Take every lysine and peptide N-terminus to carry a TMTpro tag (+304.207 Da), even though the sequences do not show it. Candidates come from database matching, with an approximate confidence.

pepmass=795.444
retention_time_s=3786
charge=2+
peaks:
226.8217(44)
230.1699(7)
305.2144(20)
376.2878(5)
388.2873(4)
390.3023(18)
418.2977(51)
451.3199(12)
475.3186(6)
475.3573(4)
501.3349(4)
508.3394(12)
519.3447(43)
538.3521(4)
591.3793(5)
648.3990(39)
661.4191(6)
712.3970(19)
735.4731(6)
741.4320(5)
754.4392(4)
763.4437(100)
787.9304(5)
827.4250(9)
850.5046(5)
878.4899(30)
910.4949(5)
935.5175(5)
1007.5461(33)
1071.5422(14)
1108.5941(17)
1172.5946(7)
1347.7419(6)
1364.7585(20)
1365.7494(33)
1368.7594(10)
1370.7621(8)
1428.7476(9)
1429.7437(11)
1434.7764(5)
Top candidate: ITPFN(+0.98)GM(+15.99)GK, 99%
Modified residues: deamidation on N5 and oxidation on M7
Formula: C59[13C]14H118N12[15N]4O20S
Calculated monoisotopic mass: 1588.8780 Da
Intensity explained: 68%
Species: Bdellovibrio bacteriovorus
Interpreted peaks:
- 305.21: tag ion
- 390.30: a1
- 418.30: b1
- 451.32: y1
- 501.33: b2-H2O
- 508.34: y2
- 519.34: b2
- 591.38: y3-CH4SO
- 648.40: y4-CH4SO
- 712.40: y4
- 763.44: p-CH4SO++
- 827.43: y5
- 878.49: b5
- 910.49: y6-CH4SO
- 935.52: b6
- 1007.55: y7-CH4SO
- 1071.54: y7
- 1108.59: y8-CH4SO
- 1172.59: y8

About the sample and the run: Protease: trypsin. The measurements were made on Orbitrap Fusion Lumos.